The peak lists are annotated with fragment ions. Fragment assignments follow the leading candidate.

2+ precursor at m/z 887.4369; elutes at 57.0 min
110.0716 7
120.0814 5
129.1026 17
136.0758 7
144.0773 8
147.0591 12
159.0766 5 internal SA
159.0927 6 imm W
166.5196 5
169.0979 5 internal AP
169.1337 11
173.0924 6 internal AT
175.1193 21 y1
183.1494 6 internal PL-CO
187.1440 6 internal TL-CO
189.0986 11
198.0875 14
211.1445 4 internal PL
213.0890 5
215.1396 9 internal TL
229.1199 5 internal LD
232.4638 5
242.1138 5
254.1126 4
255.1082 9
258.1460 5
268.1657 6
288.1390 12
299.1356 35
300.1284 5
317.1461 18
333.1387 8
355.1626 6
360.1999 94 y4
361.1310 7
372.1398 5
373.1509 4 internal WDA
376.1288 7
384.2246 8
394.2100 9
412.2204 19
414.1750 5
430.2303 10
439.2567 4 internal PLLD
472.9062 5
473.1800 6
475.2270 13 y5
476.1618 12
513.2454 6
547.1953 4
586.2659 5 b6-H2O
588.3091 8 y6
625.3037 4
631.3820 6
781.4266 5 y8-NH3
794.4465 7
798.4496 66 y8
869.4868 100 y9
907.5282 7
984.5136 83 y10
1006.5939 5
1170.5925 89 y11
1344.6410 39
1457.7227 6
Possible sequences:
* [Carbamyl]-GSATLMWDAPLLDGGAR (98%)
Mods: carbamylation on the N-terminus
Elemental formula: C76H120N22O25S
Theoretical neutral mass: 1772.8516 Da
Error: +4.3 ppm
Share of listed intensity explained: 58%
Protein match: Titin (TTN, Q8WZ42)
Stretches of unproven order: G1-M6, P10-L11, G14-A16

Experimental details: In terms of species, the sample is from Homo sapiens. Sample details: clinical group: histologically normal; time: adult; material: heart; extract: SDS-PAGE gel protein fractionation; method: gel fractionation, LTQ Orbitrap Velos; fraction: 08. Enzyme: trypsin. MS/MS fragmentation: HCD.